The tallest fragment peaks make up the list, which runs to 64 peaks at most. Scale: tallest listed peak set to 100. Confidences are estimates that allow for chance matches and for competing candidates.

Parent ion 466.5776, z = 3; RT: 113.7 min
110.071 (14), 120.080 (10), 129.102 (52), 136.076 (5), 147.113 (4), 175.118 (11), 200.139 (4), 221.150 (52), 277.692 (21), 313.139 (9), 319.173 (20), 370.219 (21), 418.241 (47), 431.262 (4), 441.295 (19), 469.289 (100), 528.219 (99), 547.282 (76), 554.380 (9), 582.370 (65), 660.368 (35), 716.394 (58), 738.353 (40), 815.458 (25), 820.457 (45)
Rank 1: HFDGAPIIEVSGR - 0.99
Elemental formula: C62H96N18O19; Mass error: +0.8 ppm; Explained intensity: 43%; Cleavages seen: 7 of 12; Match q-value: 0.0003; From protein: RNA helicase (hrpA, Q88EC0); Species: Pseudomonas putida; Measured neutral mass: 1396.711 Da; Order not fixed by the main ion series: H1-A5, S11-G12
Matched peaks:
immonium H: 110.071
immonium F: 120.080
y1+: 175.118
b6++: 313.139
y3+: 319.173
y4+: 418.241
b5+: 528.219
y5+: 547.282
y6+: 660.368
b7+: 738.353

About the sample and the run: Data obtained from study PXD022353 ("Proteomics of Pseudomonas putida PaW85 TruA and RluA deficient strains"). Sample origin: Pseudomonas putida KT2440. Sample details: strain: PaW85 (KT2440 isogenic); material: whole cells; genotype: rluA deletion; medium: M9 glucose + casamino acids; time: mid-log phase. The protein sample was treated with trypsin for digestion. Recorded on LTQ Orbitrap XL.